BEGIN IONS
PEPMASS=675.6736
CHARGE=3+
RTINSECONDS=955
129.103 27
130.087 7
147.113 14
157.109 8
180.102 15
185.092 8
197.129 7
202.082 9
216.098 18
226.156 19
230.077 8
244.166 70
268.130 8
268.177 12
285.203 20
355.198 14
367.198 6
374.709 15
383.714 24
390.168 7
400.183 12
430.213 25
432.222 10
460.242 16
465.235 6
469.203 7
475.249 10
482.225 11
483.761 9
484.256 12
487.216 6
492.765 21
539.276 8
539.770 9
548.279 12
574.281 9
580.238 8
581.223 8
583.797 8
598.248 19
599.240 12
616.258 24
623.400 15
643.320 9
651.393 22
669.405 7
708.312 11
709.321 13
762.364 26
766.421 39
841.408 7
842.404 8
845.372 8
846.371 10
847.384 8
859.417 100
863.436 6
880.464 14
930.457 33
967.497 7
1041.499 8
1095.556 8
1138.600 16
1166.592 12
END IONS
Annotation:
| m/z | ion |
|---|---|
| 147.113 | y(1) +K |
| 244.166 | y(2) +P |
| 460.242 | y(4) +SE |
| 574.281 | y(5) +N |
| 762.364 | y(7) +ST |
| 859.417 | y(8) +P |
| 430.213 | y(8)^2+ |
| 930.457 | y(9) +A |
| 285.203 | b(2) +RK |
| 651.393 | b(6) |
| 766.421 | b(7) +N[+0.9840] |
| 383.714 | b(7)^2+ |
| 880.464 | b(8) +N |
| 967.497 | b(9) +S |
| 484.256 | b(9)^2+ |
| 1095.556 | b(10) +Q |
| 548.279 | b(10)^2+ |
| 1166.592 | b(11) +A |
| 583.797 | b(11)^2+ |
| 129.103 | y(1)-H2O |
| 130.087 | y(1)-NH3 |
| 226.156 | y(2)-H2O |
| 355.198 | y(3)-H2O |
| 841.408 | y(8)-H2O |
| 268.177 | b(2)-NH3 |
| 374.709 | b(7)-H2O^2+ |
| 863.436 | b(8)-NH3 |
| 432.222 | b(8)-NH3^2+ |
| 475.249 | b(9)-H2O^2+ |
| 539.276 | b(10)-H2O^2+ |
| 539.770 | b(10)-NH3^2+ |
| 623.400 | a(6) |
| 1138.600 | a(11) |
| 185.092 | internal PS |
| 202.082 | internal NS |
| 216.098 | internal SQ |
| 230.077 | internal N[+0.9840]N |
| 367.198 | internal PPTA |
| 400.183 | internal PSTN |
| 482.225 | internal PPTAN[+0.9840] |
| 487.216 | internal PSTNS |
| 616.258 | internal PSTNSE |
Ranked matches:
#1 RKPPTAN[+0.9840]NSQAPSTNSEPK, confident, 98%
Modified residues: deamidation on N7
Formula: C83H137N27O32
Theoretical neutral mass: 2023.9923 Da
Explained intensity: 77%
Organism: Homo sapiens
Neutral mass: 2023.999 Da
Order taken from the database: R1-K2, P3-A6, S13-T14, S16-E17

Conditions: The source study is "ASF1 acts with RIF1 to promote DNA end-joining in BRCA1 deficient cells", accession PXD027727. The biological material was derived from Homo sapiens. Sample details: strain: HEK293T; material: cells; genotype: overexpression of SFB-tagged ASF1A; treatment: bait: SFB-ASF1A; extract: tandem affinity purification. Digestion of the proteins employed trypsin. MS2 spectra: HCD, acquired on Q Exactive HF.